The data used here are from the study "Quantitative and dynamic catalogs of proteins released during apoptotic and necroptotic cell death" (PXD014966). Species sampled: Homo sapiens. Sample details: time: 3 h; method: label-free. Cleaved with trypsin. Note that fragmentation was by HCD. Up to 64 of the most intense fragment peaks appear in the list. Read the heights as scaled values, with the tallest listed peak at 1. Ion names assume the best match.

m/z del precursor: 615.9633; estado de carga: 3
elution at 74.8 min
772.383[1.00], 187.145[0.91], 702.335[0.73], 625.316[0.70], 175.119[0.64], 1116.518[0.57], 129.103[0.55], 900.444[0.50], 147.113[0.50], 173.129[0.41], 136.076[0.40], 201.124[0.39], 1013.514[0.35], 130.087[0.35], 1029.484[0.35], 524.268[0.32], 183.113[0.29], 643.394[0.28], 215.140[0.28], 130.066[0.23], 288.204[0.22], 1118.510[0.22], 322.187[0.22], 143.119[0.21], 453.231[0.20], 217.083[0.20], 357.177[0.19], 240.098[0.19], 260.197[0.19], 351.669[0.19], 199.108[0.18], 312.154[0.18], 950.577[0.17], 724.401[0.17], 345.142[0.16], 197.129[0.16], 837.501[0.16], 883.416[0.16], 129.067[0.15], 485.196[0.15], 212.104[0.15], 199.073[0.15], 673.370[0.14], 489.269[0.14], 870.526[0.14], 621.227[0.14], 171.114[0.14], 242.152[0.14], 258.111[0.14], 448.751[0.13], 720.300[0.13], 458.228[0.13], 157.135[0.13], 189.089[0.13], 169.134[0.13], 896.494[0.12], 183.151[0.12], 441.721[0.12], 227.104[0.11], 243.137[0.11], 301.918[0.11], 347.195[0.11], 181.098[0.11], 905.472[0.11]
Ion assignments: y1+ +K = 147.113, y3+ +EA = 347.195, y6+ +PEE = 702.335, y6++ = 351.669, y9+ +PTI = 1013.514, b6+ = 621.227, b7+ +V = 720.300, y1-H2O+ = 129.103, y1-NH3+ = 130.087, y2-NH3+ = 201.124, y4-H2O+ = 458.228
Likeliest peptide: DGDSVM[Oxidation]VLPTIPEEEAK - good
Formula: C78H128N18O31S
Theoretical neutral mass: 1844.8714 Da
Precursor error: -1.8 ppm
Intensity explained: 22%
Bonds covered: 6 of 16
Protein: Peroxiredoxin-6 (PRDX6, P30041)
Protein positions: 183-199
Taxon: Homo sapiens
Residues whose order the peaks leave open: D1-M6, P9-I11, P12-E14, E15-A16